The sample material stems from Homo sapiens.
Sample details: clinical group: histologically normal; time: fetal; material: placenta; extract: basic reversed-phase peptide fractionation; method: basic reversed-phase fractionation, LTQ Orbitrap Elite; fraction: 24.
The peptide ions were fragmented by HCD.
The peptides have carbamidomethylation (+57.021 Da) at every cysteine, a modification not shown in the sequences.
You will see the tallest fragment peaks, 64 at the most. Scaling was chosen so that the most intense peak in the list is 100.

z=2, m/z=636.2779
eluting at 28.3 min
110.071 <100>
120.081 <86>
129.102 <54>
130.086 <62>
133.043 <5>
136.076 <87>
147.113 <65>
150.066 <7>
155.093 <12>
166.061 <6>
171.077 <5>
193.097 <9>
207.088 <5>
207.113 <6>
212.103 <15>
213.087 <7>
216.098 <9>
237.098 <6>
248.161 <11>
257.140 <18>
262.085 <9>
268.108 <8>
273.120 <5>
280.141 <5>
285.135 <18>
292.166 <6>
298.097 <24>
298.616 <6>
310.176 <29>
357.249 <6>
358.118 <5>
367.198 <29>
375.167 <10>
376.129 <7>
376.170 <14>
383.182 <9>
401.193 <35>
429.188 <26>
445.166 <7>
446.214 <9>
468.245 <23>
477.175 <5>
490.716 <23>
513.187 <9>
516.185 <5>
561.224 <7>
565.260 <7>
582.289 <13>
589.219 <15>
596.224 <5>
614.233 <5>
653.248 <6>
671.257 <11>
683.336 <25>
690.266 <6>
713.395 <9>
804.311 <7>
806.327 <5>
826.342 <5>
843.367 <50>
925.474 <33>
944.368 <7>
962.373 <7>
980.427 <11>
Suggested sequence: GSFHCTNTGYK
Estimated confidence: firm
PTMs: only the fixed ones
Calculated monoisotopic mass: 1270.5401 Da
Precursor error: +0.9 ppm
Intensity explained: 79%
Protein: Glucosidase 2 subunit beta (PRKCSH, P14314)
Taxon: Homo sapiens
Neutral mass: 1270.541 Da
Annotated peaks: {"y1": 147.113, "y2": 310.176, "y3": 367.198, "y4": 468.245, "y5": 582.289, "y6": 683.336, "y7": 843.367, "y8": 980.427, "y8^2": 490.716, "b4": 429.188, "b5": 589.219, "b6": 690.266, "b7": 804.311, "b9": 962.373, "y1-H2O": 129.102, "y1-NH3": 130.086, "y2-H2O": 292.166, "y5-NH3": 565.260, "y7-NH3": 826.342, "b9-H2O": 944.368, "a4": 401.193, "a5": 561.224, "int(TN)": 216.098, "int(FH-CO)": 257.140, "int(CT)": 262.085, "int(NTG)": 273.120, "int(FH)": 285.135, "int(HC)": 298.097, "int(CTN-H2O)": 358.118, "int(CTN)": 376.129, "int(FHC)": 445.166, "int(CTNT)": 477.175, "int(HCTN)": 513.187, "H immonium": 110.071, "F immonium": 120.081, "C(cam) immonium": 133.043, "Y immonium": 136.076}